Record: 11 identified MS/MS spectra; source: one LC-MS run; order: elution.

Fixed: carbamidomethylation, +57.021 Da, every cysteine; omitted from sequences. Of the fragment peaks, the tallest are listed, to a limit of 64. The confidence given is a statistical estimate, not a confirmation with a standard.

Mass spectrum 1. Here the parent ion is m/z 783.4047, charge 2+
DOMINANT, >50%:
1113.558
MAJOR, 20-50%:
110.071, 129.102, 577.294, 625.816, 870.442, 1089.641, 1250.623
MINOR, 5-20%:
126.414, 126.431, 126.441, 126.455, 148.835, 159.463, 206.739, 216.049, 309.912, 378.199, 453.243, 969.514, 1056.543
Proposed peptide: TTLHGSVGHVAGASSGK [0.90]
Peak identities:
ion	m/z
immonium H	110.071
y1-H2O	129.102
y4	378.199
b4	453.243
y7	577.294
y14^2	625.816
y10	870.442
y11	969.514
y12	1056.543
y13	1113.558
y14	1250.623

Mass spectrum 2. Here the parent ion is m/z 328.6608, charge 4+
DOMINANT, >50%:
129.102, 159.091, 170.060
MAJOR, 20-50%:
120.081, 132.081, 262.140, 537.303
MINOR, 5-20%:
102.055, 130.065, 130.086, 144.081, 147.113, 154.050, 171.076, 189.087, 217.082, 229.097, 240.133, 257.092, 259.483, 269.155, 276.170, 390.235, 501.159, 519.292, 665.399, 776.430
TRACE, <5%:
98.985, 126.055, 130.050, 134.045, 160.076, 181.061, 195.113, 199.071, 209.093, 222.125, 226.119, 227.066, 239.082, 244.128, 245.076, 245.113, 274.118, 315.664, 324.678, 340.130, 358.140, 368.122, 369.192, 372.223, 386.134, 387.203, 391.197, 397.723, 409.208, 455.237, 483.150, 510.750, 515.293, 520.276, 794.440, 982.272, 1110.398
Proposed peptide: WSEDEKFKDK [0.99]
Peak identities:
ion	m/z
immonium E	102.055
immonium F	120.081
y1-H2O	129.102
y1-NH3	130.086
y1	147.113
immonium W	159.091
y2-H2O	244.128
y2-NH3	245.113
y2	262.140
y4^2	269.155
b2	274.118
y3-H2O	372.223
y3	390.235
int(FKD)	391.197
y6^2	397.723
y7^2	455.237
y8-H2O^2	510.750
y4-H2O	519.292
y4-NH3	520.276
y4	537.303
y5	665.399
y6-H2O	776.430
y6	794.440

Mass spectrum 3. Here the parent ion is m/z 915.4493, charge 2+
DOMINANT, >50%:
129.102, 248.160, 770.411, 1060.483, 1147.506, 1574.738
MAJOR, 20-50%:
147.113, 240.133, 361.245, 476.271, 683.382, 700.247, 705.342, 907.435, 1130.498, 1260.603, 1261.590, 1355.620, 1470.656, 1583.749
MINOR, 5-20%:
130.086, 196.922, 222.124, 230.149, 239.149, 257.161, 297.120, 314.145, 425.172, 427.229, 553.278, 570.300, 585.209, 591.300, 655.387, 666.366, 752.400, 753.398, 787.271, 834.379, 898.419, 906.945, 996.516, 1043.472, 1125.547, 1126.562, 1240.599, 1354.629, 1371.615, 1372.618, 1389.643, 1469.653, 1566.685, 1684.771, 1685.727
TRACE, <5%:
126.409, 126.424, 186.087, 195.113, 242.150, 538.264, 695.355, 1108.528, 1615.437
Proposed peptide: KQGQQLSPEENDDLTK [0.99]
Peak identities:
ion	m/z
y1-H2O	129.102
y1-NH3	130.086
y1	147.113
int(QG)	186.087
y2-H2O	230.149
b2-H2O	239.149
b2-NH3	240.133
int(QL)	242.150
y2	248.160
b2	257.161
int(QGQ)	314.145
y3	361.245
int(GQQL)	427.229
y4	476.271
b5-NH3	553.278
b5	570.300
y5	591.300
a6	655.387
b6-NH3	666.366
b6	683.382
int(PEENDD)	700.247
y6	705.342
b7-H2O	752.400
b7-NH3	753.398
b7	770.411
y7	834.379
prec-NH3^2	906.945
b9	996.516
y9	1060.483
b10-NH3	1108.528
b10	1125.547
y10-NH3	1130.498
y10	1147.506
y11	1260.603
b12	1354.629
y12-NH3	1371.615
y12-NH3 isotope	1372.618
b13	1469.653
y15-NH3	1684.771

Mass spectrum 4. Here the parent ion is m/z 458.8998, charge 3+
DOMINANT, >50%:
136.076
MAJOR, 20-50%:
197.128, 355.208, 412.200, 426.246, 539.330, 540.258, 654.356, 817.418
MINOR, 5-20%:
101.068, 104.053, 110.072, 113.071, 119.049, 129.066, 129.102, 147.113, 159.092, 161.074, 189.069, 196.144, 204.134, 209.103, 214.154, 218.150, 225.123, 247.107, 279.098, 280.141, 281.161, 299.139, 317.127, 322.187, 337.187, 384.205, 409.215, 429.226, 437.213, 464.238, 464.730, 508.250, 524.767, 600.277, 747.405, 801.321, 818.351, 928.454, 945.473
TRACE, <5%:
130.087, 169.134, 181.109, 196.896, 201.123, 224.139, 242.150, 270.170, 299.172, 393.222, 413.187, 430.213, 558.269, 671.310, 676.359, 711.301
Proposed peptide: QIGMQYDLAHAK [0.99]
Peak identities:
ion	m/z
immonium M	104.053
immonium H	110.072
y1-H2O	129.102
y1-NH3	130.087
immonium Y	136.076
y1	147.113
int(GM-CO)	161.074
int(AH-CO)	181.109
int(GM)	189.069
y2-NH3	201.123
int(AH)	209.103
a2	214.154
y2	218.150
b2-H2O	224.139
b2-NH3	225.123
b2	242.150
y5^2	270.170
int(YD)	279.098
int(AHA)	280.141
b3-H2O	281.161
b3	299.172
int(GMQ)	317.127
int(LAH)	322.187
y3	355.208
int(LAHA)	393.222
y7^2	409.215
b4-H2O	412.200
b4-NH3	413.187
y4	426.246
b4	430.213
int(DLAH)	437.213
y8-H2O^2	464.238
y8-NH3^2	464.730
y5	539.330
b5-H2O	540.258
b5	558.269
y6	654.356
y7	817.418
b7-H2O	818.351
y8-NH3	928.454
y8	945.473

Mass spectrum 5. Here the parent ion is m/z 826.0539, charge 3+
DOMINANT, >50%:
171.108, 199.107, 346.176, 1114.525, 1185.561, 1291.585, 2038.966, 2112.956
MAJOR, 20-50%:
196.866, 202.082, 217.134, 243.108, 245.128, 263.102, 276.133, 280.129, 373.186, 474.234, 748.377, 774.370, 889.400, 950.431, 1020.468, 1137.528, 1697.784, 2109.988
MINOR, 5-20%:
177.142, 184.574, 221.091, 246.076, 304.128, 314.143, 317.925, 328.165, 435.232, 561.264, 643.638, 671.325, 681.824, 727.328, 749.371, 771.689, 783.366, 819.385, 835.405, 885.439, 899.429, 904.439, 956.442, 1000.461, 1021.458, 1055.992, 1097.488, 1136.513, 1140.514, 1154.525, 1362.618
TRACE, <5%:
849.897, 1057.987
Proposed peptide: TPFQSTLESYHAPTHVNQASNF [0.98]
Peak identities:
ion	m/z
b2	199.107
int(SN)	202.082
int(PF-CO)	217.134
int(NQ)	243.108
int(PF)	245.128
y2-NH3	263.102
int(FQ)	276.133
y2	280.129
int(NQA)	314.143
b3-H2O	328.165
b3	346.176
int(PFQ)	373.186
int(PTHV)	435.232
b4	474.234
b5	561.264
b12^2	681.824
b8	904.439
y9-NH3	1000.461
y10-NH3	1097.488
y10	1114.525
b10-H2O	1136.513
b10	1154.525
y11	1185.561
b11	1291.585
b12	1362.618
b15	1697.784
b18	2038.966
b19	2109.988
y19-H2O	2112.956

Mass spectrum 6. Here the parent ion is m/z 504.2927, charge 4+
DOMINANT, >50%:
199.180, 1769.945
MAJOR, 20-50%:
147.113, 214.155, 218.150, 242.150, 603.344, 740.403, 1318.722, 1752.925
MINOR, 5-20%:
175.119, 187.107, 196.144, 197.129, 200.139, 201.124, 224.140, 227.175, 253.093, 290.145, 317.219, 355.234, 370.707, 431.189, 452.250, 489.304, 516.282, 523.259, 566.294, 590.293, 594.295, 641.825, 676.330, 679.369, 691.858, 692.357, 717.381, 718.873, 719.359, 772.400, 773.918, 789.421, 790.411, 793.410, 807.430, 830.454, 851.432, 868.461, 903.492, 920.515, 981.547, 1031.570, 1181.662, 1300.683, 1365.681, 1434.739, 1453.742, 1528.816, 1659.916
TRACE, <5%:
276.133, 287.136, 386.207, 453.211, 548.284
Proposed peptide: LIQILDHSLLQHNTAVAK [0.99]
Peak identities:
ion	m/z
y1	147.113
a2	199.180
y2-H2O	200.139
y2-NH3	201.124
int(IQ-CO)	214.155
y2	218.150
b2	227.175
int(IQ)	242.150
int(DH)	253.093
int(NTA)	287.136
y3	317.219
b3	355.234
y7^2	370.707
b8-NH3^2	452.250
int(LDHS)	453.211
y5	489.304
y14^3	516.282
y6	603.344
y13^2	717.381
y7	740.403
y14^2	773.918
y8-NH3	851.432
y8	868.461
b8-NH3	903.492
b8	920.515
y9	981.547
y11	1181.662
y12	1318.722
y14-H2O	1528.816
y15	1659.916

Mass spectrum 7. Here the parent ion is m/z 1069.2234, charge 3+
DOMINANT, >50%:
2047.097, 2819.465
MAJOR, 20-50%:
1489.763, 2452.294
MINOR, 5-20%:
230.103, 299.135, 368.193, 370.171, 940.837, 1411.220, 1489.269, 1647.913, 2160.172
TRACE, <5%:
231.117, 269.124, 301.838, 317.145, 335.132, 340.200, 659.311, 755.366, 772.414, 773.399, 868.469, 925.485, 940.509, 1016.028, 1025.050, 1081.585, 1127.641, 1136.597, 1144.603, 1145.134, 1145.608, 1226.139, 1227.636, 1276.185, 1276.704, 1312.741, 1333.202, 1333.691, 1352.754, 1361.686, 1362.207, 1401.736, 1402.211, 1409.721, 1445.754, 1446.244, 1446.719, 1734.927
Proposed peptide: TQSAPGNVYQLPTNSPPTPELGSSRPLLQR [0.90]
Peak identities:
ion	m/z
int(PGN)	269.124
b3-H2O	299.135
b3	317.145
int(PGNV)	368.193
b4-H2O	370.171
int(PGNVYQ)	659.311
b8	755.366
y21^2	1144.603
y22^2	1226.139
y12	1352.754
y26^2	1409.721
y15	1647.913
y16	1734.927
y19	2047.097
y20	2160.172

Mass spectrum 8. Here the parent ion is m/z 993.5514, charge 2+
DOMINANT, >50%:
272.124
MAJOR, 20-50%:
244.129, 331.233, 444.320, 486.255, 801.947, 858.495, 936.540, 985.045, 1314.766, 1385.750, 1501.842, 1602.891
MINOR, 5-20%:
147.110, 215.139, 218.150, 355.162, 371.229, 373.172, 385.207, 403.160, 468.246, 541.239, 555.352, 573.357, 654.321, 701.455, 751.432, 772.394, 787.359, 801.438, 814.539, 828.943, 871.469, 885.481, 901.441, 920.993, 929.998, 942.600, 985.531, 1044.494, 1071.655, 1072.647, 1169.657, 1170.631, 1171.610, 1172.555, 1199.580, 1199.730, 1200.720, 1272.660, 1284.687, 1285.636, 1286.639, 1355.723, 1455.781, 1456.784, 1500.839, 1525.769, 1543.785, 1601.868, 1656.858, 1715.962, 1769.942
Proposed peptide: DGVITWDKEQIKEILAK [0.99]
Peak identities:
ion	m/z
y1	147.110
int(IT)	215.139
y2	218.150
a3	244.129
b3	272.124
y3	331.233
int(DKE-H2O)	355.162
int(IKE)	371.229
int(DKE)	373.172
b4	385.207
int(TWD)	403.160
y4	444.320
b5-H2O	468.246
b5	486.255
y5-H2O	555.352
y5	573.357
b6-H2O	654.321
y6	701.455
b7	787.359
y13^2	801.438
y7	814.539
y8	942.600
prec-NH3^2	985.045
b9	1044.494
b10	1172.555
y10	1199.730
b11	1285.636
b11 isotope	1286.639
y11	1314.766
y12	1500.839
y12 isotope	1501.842
b13-NH3	1525.769
y13	1601.868

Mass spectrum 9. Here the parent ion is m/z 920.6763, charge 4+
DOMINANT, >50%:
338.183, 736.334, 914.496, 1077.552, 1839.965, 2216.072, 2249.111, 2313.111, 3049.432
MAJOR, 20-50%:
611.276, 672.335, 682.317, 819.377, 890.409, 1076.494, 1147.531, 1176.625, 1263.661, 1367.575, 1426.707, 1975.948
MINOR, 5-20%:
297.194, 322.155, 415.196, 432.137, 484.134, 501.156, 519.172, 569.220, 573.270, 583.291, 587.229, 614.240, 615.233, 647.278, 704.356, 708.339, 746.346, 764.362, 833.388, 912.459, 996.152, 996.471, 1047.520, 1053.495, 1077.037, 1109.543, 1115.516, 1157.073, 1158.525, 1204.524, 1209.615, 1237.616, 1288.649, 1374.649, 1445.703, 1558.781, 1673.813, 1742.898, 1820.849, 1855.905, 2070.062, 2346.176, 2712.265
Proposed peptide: SDDNSIPAKEM[+15.9949]YPPGQLM[+15.9949]DLANIAWAHAGTDYR [0.99]
Peak identities:
ion	m/z
int(PAK)	297.194
y2	338.183
b4	432.137
b5-H2O	501.156
b5	519.172
int(PAKEM[+15.9949])	573.270
y5	611.276
b6-H2O	614.240
b6-NH3	615.233
y6	682.317
int(PAKEM[+15.9949]Y)	736.334
y7	819.377
y8	890.409
y9	1076.494
y10	1147.531
y21^2	1157.073
b11	1204.524
b12	1367.575
y12	1374.649
y13	1445.703
y14	1558.781
y15	1673.813
y16	1820.849
y20	2216.072
y21-CH4SO	2249.111
y21	2313.111
Likely also present: VEWYSVYPIGQGISDK [z=2] - b3 415.196, y7 704.356, b6 764.362, y9 914.496, y11 1176.625, y12 1263.661

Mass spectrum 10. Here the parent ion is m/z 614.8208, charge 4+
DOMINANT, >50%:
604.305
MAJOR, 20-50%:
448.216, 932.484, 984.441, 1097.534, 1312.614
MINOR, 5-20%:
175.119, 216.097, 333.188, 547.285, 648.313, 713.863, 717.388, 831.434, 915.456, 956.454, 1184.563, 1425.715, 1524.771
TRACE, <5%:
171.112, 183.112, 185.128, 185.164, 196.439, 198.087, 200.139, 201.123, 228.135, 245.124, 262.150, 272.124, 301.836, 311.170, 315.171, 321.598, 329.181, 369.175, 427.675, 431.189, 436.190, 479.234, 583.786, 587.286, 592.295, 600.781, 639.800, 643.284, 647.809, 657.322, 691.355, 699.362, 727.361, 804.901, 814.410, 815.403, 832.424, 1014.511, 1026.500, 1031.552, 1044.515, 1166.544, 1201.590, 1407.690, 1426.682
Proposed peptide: KDDFHNNILSQLVTNLGVDASR [0.99]
Peak identities:
ion	m/z
int(LG)	171.112
y1	175.119
int(LS-H2O)	183.112
int(NI-CO)	200.139
int(LS)	201.123
y4-NH3^2	216.097
int(NI)	228.135
y2-NH3	245.124
y2	262.150
int(GVD)	272.124
int(LSQ-H2O)	311.170
y3-H2O	315.171
int(LSQ)	329.181
y3	333.188
b7-NH3^2	427.675
y4-NH3	431.189
b7^2	436.190
y4	448.216
int(HNNI)	479.234
y5	547.285
b10-H2O^2	583.786
y6-NH3	587.286
y6	604.305
b5	643.284
b11-H2O^2	647.809
b11-NH3^2	648.313
y7	717.388
b14-NH3^2	804.901
y8-NH3	814.410
y8	831.434
y9-NH3	915.456
y9	932.484
a8	956.454
b8	984.441
y10-NH3	1014.511
y10	1031.552
b9	1097.534
b10-H2O	1166.544
b10	1184.563
b11	1312.614
b12-H2O	1407.690
b12	1425.715
b13	1524.771

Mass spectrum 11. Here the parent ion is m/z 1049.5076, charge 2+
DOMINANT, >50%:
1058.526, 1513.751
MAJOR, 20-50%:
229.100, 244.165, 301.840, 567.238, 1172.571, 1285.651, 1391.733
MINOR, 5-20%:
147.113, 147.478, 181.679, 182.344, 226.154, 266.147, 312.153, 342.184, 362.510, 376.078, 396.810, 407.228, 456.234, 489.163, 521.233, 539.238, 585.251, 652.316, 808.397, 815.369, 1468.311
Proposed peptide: [-17.0265]-QSLDGTPMINPMFYLYPK [0.90]
Peak identities:
ion	m/z
y1	147.113
y2-H2O	226.154
int(PM)	229.100
y2	244.165
b3	312.153
int(PMI)	342.184
y3	407.228
b6-H2O	567.238
b6	585.251
int(PMFYL)	652.316
y8	1058.526
y9	1172.571
y10	1285.651
y12	1513.751

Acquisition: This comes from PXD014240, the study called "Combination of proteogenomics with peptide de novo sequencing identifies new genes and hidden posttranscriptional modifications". Source organism: Sordaria macrospora. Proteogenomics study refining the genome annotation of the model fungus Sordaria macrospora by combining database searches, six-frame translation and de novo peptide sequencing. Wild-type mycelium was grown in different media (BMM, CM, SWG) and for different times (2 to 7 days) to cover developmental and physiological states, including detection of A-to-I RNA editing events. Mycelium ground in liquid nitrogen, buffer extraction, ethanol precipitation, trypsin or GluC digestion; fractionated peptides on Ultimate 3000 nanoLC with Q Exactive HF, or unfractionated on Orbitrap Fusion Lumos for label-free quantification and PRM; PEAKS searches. Sample details: strain: R19027 (wild type); genotype: wild type; genome: PRJNA391581; material: mycelium; time: 7 days; medium: BMM liquid medium; method: trypsin digestion, pH 8. The protease used was trypsin.